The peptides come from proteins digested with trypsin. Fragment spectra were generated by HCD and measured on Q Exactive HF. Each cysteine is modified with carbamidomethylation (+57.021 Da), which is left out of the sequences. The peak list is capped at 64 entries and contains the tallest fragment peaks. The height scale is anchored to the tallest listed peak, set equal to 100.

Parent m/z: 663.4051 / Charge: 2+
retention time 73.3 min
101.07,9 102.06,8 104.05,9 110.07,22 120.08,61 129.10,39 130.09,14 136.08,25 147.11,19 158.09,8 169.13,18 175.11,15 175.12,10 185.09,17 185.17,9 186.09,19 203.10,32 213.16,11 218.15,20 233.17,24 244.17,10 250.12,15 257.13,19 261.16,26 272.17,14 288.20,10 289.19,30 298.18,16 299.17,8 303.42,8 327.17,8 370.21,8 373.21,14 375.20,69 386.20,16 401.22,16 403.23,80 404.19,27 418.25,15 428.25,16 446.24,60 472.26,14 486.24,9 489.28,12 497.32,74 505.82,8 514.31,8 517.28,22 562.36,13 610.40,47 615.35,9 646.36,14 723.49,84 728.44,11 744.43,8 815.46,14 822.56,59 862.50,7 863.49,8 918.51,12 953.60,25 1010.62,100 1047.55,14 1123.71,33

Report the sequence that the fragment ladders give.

Precursor neutral mass is 1324.796 Da (m/z 663.4051, charge state 2+).

Series: y; read from: C-terminus; start: water plus a proton (19.018):
y1 175.12: +156.10 = R
y2 272.17: +97.05 = P
y4 497.32: +225.15 = a gap (could be K + P, in either order)
y5 610.40: +113.08 = L/I
y6 723.49: +113.09 = L/I
y7 822.56: +99.07 = V
y8 953.60: +131.04 = M
y9 1010.62: +57.02 = G
y10 1123.71: +113.09 = L/I
End of the y ladder to MH+: 202.09 = a gap (could be A + M, or T + T, in either order)

b series read N-terminus first; origin at a proton (1.007):
b2 203.10: +202.09 = a gap (could be A + M, or T + T, in either order)
b4 373.21: +170.11 = a gap (could be A + V, or G + L/I, in either order)

That gives <202.09>LGMVLL<225.15>PR; these steps do not settle the rest. L is written for L/I.

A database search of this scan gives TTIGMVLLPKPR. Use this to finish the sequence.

TT accounts for the 202.09 gap (calc. 202.095).
PK accounts for the 225.15 gap (calc. 225.148).
Total: 1324.790 Da calculated, 1324.796 Da from the precursor.

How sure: 0.99
Peak identities: 104.05 imm M; 158.09 y1-NH3; 175.11 a2; 175.12 y1; 185.09 b2-H2O; 203.10 b2; 272.17 y2; 298.18 b3-H2O; 373.21 b4; 401.22 IGMV internal; 486.24 b5-H2O; 497.32 y4; 505.82 y9++; 562.36 y10++; 610.40 y5; 723.49 y6; 822.56 y7; 953.60 y8; 1010.62 y9; 1123.71 y10